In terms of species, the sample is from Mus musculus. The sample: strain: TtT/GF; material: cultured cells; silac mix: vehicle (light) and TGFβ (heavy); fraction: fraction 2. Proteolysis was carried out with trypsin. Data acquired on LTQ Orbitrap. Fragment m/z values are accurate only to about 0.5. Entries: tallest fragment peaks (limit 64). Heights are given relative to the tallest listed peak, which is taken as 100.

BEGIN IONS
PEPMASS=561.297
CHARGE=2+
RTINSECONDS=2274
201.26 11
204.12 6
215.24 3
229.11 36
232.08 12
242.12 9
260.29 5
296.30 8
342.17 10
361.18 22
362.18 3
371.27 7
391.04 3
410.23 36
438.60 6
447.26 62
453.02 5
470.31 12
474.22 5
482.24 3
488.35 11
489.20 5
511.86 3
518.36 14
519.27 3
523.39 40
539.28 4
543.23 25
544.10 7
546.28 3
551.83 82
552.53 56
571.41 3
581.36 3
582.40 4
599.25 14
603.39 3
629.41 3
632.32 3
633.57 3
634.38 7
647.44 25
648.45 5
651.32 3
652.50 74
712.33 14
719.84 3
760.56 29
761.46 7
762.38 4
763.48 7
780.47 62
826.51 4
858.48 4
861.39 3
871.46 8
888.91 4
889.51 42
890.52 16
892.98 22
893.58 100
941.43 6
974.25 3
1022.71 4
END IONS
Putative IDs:
1. VELQELNDR[+6.0201]: 0.99
Theoretical neutral mass: 1120.5820 Da; Bonds covered: 8 of 8; Order not shown by the fragments: none
Ion assignments: 296.30 = y2; 410.23 = y3; 523.39 = y4; 652.50 = y5; 780.47 = y6; 893.58 = y7; 447.26 = y7^2+; 511.86 = y8^2+; 229.11 = b2; 342.17 = b3; 470.31 = b4; 599.25 = b5; 712.33 = b6; 826.51 = b7; 941.43 = b8; 634.38 = y5-H2O; 763.48 = y6-NH3; 581.36 = b5-H2O; 582.40 = b5-NH3; 201.26 = a2; 551.83 = prec-H2O^2+